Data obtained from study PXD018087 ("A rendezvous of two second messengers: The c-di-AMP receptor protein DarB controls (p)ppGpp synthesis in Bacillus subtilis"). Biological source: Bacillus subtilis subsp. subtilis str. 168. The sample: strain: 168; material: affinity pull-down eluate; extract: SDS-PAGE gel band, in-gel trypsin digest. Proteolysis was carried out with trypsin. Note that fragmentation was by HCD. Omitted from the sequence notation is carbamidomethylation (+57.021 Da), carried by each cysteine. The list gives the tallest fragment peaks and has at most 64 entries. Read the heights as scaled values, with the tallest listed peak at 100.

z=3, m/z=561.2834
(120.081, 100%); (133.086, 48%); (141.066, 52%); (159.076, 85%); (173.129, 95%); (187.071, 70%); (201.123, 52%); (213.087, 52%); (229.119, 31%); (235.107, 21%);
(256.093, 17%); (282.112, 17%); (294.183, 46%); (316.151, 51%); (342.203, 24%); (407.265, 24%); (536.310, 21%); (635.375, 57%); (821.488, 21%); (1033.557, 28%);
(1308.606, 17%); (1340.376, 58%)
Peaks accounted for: [(294.183, "y2"), (407.265, "y3"), (536.310, "y4"), (635.375, "y5"), (821.488, "y7"), (1033.557, "y9"), (187.071, "b2"), (256.093, "b3-H2O"), (159.076, "a2"), (173.129, "SL-CO internal"), (201.123, "SL internal"), (213.087, "PD internal"), (229.119, "LD internal"), (316.151, "SLD internal"), (342.203, "VEL internal"), (120.081, "imm F")]
Assignment: GESLDFPDSVVELFK - 99%
Molecular formula: C77H116N16O26; Monoisotopic mass: 1680.8247 Da; Precursor mass error: +2.2 ppm; Bond coverage: 7 of 14; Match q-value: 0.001